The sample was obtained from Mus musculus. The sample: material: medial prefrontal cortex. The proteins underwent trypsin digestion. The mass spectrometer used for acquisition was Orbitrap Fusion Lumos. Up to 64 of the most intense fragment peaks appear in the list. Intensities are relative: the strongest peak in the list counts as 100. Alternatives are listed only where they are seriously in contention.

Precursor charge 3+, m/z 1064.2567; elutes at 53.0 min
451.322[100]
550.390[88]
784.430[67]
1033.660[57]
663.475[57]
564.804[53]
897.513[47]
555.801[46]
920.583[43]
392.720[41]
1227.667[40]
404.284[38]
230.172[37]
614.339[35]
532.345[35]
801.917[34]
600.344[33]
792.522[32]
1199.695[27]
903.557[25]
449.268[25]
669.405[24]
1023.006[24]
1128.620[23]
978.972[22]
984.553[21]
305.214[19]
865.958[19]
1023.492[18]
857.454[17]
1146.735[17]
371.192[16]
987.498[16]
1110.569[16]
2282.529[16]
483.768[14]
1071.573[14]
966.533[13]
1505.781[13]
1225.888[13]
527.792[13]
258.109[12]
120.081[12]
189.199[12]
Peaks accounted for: 451.322 = y1 +K(tmtpro) | 550.390 = y2 +V | 663.475 = y3 +I | 792.522 = y4 +E | 920.583 = y5 +Q | 1033.660 = y6 +I | 1146.735 = y7 +I | 404.284 = b1 +(tmtpro)-V | 532.345 = b2 +Q | 669.405 = b3 +H | 784.430 = b4 +D | 392.720 = b4^2+ | 897.513 = b5 +L | 449.268 = b5^2+ | 984.553 = b6 +S | 1071.573 = b7 +S | 564.804 = b8^2+ +G | 1227.667 = b9 +V | 614.339 = b9^2+ | 801.917 = b12^2+ +FNN | 865.958 = b13^2+ +Q | 987.498 = b15^2+ +EN | 1023.006 = b16^2+ +A | 903.557 = y5-NH3 | 966.533 = b6-H2O | 483.768 = b6-H2O^2+ | 555.801 = b8-H2O^2+ | 978.972 = b15-NH3^2+ | 258.109 = internal QE | 371.192 = internal IQE | 120.081 = immonium F | 305.214 = whole tag
Top candidate: (tmtpro)-VQHDLSSGVFNNQENAIIQEIVK(tmtpro), 99%
Mods: a TMTpro tag on the N-terminus and a TMTpro tag on K23; Formula: C128[13C]14H230N34[15N]4O44; Monoisotopic mass: 3189.7279 Da; Matched intensity: 82%; Backbone bonds with an ion: 19 of 22; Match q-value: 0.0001; Organism: Mus musculus; Precursor neutral mass: 3189.748 Da